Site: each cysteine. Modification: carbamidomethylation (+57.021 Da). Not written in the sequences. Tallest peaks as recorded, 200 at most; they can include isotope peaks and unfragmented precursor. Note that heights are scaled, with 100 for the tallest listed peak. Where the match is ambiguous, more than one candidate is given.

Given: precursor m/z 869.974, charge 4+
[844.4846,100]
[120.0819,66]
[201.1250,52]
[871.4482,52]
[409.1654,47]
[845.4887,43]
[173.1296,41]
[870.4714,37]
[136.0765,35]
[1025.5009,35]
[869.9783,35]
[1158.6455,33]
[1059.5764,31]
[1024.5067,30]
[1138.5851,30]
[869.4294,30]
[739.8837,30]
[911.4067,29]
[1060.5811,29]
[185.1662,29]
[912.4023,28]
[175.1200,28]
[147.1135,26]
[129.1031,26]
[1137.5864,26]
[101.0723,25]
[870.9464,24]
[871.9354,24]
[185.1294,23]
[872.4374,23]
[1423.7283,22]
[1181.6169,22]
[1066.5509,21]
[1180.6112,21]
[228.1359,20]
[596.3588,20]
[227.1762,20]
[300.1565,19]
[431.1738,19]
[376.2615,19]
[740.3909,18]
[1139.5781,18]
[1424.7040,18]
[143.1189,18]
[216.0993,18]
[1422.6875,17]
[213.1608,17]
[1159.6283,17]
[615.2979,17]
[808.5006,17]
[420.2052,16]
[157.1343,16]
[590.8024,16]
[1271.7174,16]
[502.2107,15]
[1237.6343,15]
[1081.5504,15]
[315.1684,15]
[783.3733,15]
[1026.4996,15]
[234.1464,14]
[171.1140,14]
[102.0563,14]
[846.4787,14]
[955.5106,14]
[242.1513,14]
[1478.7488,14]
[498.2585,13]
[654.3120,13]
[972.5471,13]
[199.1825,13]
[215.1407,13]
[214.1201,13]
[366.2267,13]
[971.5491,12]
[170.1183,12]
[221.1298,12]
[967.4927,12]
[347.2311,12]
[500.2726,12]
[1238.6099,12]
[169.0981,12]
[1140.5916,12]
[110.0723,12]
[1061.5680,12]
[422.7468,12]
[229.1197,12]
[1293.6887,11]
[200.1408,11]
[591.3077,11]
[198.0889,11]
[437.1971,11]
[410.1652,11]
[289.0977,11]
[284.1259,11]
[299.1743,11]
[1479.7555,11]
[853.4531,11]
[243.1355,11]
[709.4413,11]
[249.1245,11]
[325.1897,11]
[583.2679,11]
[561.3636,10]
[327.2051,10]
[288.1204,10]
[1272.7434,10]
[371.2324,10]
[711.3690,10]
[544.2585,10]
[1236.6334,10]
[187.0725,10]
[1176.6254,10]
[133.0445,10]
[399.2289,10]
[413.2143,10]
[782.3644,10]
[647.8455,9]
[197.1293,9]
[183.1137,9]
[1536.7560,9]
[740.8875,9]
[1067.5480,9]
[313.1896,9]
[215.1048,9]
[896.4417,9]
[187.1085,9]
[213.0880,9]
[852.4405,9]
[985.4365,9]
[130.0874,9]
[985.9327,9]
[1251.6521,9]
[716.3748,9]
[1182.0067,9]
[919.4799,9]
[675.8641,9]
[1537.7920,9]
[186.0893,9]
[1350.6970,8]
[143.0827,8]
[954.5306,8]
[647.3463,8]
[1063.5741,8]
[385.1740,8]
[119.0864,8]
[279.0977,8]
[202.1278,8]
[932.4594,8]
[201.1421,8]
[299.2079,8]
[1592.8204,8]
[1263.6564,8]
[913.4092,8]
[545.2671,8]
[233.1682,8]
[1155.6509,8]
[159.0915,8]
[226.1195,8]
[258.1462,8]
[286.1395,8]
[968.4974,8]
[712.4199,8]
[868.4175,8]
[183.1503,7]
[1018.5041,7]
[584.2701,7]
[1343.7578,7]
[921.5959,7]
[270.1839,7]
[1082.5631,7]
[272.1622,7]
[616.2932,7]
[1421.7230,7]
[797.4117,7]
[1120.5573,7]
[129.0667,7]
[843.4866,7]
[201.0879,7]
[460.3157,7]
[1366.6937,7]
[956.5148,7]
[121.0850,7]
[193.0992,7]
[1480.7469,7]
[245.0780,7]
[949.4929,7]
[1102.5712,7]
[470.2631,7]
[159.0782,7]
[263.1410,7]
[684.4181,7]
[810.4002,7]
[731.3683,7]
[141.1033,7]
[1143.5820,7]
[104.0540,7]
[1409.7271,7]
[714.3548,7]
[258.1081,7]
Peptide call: VDLSTAAHTAVNLGAGIIAGCAAAIVSQPADTLLSK
Estimated confidence: probable
Alternative assignments: n/a
Calculated mass: 3475.8345 Da | Matched intensity: 32% | Bonds covered: 19 of 35 | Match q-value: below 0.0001 | Source protein: Mitochondrial thiamine pyrophosphate carrier 1 (MIR1, Q5AP79) | Residues: 207-242 | Organism: Candida albicans | Measured neutral mass: 3475.867 Da | Order not shown by the fragments: V1-D2, L3-T9, I17-A24, P29-D31
What each peak is: 147.1135 y(1), 234.1464 y(2), 347.2311 y(3), 460.3157 y(4), 561.3636 y(5), 844.4846 y(8), 422.7468 y(8)++, 972.5471 y(9), 1059.5764 y(10), 1158.6455 y(11), 1271.7174 y(12), 215.1048 b(2), 896.4417 b(9), 967.4927 b(10), 1066.5509 b(11), 1180.6112 b(12), 590.8024 b(12)++, 1293.6887 b(13), 647.3463 b(13)++, 1350.6970 b(14), 675.8641 b(14)++, 1421.7230 b(15), 711.3690 b(15)++, 1478.7488 b(16), 739.8837 b(16)++, 129.1031 y(1)-H2O, 130.0874 y(1)-NH3, 954.5306 y(9)-H2O, 955.5106 y(9)-NH3, 498.2585 b(5)-H2O, 949.4929 b(10)-H2O, 731.3683 b(16)-NH3++, 187.1085 a(2), 1159.6283 precursor+++, 186.0893 internal GAG, 214.1201 internal AAA, 242.1513 internal LGA, 272.1622 internal TAV, 284.1259 internal PAD, 288.1204 internal ADT, 289.0977 internal AGC, 299.1743 internal LGAG, 315.1684 internal VSQ, 327.2051 internal VNL, 371.2324 internal AIVS, 385.1740 internal PADT, 101.0723 imm. Q, 110.0723 imm. H, 133.0445 imm. C(cam), 591.3077 b(12)++ isotope, 647.8455 b(13)++ isotope, 740.3909 b(16)++ isotope, 740.8875 b(16)++ 2nd isotope, 845.4887 y(8) isotope, 956.5148 y(9)-NH3 isotope, 968.4974 b(10) isotope, 1060.5811 y(10) isotope, 1067.5480 b(11) isotope, 1181.6169 b(12) isotope, 1479.7555 b(16) isotope, 1480.7469 b(16) 2nd isotope

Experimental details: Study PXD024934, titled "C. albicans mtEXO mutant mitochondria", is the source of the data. Species of origin: Candida albicans. Experimental condition: material: isolated mitochondria; extract: FASP trypsin digest. The protease used was trypsin. Instrument = LTQ Orbitrap Elite; fragmentation = HCD.